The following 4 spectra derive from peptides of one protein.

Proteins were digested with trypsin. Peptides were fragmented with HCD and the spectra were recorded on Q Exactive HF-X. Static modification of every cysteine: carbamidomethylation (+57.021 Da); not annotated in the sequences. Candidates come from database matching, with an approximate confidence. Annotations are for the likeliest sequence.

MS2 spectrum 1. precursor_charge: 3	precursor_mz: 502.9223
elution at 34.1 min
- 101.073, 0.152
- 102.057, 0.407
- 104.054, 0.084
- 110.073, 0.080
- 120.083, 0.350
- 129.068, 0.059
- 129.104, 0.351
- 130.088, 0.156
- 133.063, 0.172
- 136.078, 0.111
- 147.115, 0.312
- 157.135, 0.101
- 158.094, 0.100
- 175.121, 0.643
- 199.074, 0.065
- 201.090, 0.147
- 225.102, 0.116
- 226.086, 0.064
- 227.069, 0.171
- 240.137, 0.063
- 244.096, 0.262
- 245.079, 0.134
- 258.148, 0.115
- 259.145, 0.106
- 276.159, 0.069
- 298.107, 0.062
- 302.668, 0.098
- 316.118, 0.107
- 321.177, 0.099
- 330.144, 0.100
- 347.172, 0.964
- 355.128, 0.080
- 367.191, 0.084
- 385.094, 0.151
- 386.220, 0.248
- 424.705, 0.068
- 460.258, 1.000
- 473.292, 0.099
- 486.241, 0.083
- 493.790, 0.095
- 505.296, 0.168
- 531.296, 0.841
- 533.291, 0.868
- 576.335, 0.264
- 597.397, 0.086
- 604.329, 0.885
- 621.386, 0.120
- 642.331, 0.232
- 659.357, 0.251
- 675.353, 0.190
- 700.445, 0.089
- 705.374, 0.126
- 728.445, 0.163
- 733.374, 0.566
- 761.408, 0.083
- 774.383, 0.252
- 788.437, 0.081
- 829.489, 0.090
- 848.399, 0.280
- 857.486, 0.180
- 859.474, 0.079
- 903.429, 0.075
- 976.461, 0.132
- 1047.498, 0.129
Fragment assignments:
175.121: y1 +R
347.172: y3 +GD
460.258: y4 +I
531.296: y5 +A
659.357: y6 +Q
774.383: y7 +D
903.429: y8 +E
386.220: b4
533.291: b5 +F
604.329: b6 +A
302.668: b6²⁺
733.374: b7 +E
367.191: b7²⁺
848.399: b8 +D
424.705: b8²⁺
976.461: b9 +Q
1047.498: b10 +A
158.094: y1-NH3
330.144: y3-NH3
642.331: y6-NH3
321.177: y6-H2O²⁺
505.296: a5
576.335: a6
705.374: a7
129.068: GA internal
201.090: AE internal
227.069: ED-H2O internal
244.096: DQ internal
245.079: ED internal
298.107: AED-H2O internal
316.118: AED internal
101.073: imm. Q
102.057: imm. E
120.083: imm. F
Peptide call: RGATFAEDQAIGDR
Reliability: 0.99
Competing matches: none

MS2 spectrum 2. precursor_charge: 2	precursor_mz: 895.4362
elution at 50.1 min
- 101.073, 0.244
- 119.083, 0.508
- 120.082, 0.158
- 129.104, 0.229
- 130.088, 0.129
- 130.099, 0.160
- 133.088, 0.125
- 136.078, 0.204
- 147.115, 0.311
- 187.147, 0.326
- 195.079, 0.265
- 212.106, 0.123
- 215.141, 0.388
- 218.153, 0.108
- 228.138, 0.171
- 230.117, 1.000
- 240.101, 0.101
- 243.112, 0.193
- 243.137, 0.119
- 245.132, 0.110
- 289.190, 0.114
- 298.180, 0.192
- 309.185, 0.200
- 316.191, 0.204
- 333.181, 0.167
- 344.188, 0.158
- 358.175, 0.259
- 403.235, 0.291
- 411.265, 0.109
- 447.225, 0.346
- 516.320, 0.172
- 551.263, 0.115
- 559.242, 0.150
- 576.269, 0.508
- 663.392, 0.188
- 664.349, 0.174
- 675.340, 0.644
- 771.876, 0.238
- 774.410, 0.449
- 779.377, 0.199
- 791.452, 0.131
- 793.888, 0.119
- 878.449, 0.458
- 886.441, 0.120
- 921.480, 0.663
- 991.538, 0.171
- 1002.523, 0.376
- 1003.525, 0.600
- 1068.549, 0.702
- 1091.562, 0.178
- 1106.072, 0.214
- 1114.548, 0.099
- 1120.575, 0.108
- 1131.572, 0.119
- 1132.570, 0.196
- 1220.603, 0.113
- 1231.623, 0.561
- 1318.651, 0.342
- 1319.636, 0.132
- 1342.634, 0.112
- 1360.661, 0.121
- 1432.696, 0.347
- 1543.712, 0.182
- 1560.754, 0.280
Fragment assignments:
147.115: y1 +K
333.181: y3 +GE
447.225: y4 +N
576.269: y5 +E
675.340: y6 +V
774.410: y7 +V
921.480: y8 +F
1068.549: y9 +F
1231.623: y10 +Y
1318.651: y11 +S
1432.696: y12 +N
1560.754: y13 +Q
230.117: b2 +TQ
358.175: b3 +Q
129.104: y1-H2O
130.088: y1-NH3
559.242: y5-NH3
771.876: y13-H2O²⁺
212.106: b2-H2O
243.112: QN internal
101.073: imm. Q
120.082: imm. F
136.078: imm. Y
Peptide call: TQQNSYFFVVENGEK
Reliability: 0.99
Competing matches: none

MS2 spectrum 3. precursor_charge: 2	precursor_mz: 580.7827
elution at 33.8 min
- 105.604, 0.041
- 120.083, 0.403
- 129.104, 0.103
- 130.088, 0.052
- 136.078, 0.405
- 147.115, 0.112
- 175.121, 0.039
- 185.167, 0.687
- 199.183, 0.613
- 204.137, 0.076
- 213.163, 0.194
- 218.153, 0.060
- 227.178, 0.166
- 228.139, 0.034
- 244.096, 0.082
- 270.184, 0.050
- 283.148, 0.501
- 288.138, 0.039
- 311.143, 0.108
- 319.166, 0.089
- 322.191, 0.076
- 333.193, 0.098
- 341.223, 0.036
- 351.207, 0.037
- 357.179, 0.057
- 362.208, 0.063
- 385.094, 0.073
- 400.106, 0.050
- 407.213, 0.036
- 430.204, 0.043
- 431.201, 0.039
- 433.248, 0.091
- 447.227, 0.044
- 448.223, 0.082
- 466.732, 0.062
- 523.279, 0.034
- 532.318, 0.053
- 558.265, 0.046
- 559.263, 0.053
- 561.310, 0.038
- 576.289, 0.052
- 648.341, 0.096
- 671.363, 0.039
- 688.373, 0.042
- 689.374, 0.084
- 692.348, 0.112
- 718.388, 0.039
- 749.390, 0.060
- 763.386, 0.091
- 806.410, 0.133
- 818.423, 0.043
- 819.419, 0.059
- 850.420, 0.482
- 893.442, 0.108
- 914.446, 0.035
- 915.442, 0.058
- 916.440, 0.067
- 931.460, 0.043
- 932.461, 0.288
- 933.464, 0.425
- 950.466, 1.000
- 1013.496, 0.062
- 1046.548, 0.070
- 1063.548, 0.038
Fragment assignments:
147.115: y1 +K
218.153: y2 +A
362.208: y4 +GS
433.248: y5 +A
532.318: y6 +V
692.348: y7 +C
763.386: y8 +A
850.420: y9 +S
311.143: b2 +FY
129.104: y1-H2O
130.088: y1-NH3
283.148: a2
228.139: VAG internal
120.083: imm. F
136.078: imm. Y
Peptide call: FYSACVAGSAK
Reliability: 0.99
Competing matches: none

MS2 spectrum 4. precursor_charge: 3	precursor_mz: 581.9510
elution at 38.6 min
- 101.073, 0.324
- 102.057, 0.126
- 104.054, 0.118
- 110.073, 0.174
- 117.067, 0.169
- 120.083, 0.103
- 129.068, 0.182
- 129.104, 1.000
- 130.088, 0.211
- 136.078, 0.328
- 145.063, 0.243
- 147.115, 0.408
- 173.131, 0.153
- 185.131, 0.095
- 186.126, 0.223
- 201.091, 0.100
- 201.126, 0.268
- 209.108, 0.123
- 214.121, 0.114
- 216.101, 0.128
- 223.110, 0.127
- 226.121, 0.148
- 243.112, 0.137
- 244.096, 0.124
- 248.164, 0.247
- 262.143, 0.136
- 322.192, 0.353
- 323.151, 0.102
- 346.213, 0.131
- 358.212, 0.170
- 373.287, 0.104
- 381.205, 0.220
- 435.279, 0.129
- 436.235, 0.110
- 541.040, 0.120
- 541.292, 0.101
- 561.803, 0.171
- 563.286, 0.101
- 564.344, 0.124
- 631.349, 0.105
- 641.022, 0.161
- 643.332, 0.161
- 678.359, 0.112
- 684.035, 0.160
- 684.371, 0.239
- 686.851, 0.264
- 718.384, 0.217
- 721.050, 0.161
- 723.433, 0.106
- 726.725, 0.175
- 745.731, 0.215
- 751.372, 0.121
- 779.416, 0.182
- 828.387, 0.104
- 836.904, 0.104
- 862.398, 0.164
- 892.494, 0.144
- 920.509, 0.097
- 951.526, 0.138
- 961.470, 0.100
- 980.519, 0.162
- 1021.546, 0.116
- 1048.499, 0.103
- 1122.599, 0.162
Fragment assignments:
147.115: y1 +K
262.143: y2 +D
779.416: y6
892.494: y7 +L
1021.546: y8 +E
1122.599: y9 +T
561.803: y9²⁺
643.332: y10²⁺ +Y
686.851: y11²⁺ +S
751.372: y12²⁺ +E
836.904: y14²⁺ +GN
129.068: b2 +AG
243.112: b3 +N
129.104: y1-H2O
130.088: y1-NH3
381.205: y6-H2O²⁺
828.387: y14-NH3²⁺
101.073: a2
102.057: imm. E
120.083: imm. F
136.078: imm. Y
Peptide call: AGNESYTELNQFKDK
Reliability: 0.99
Competing matches: none

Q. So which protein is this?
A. isochorismate synthase (RAK27_10685, A0AAW9JWX6, Carnobacterium maltaromaticum).

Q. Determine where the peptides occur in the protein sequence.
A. AGNESYTELNQFKDK (75-89), TQQNSYFFVVENGEK (243-257), FYSACVAGSAK (275-285), RGATFAEDQAIGDR (286-299).

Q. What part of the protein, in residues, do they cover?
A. covered=55; length=462 residues; coverage=12%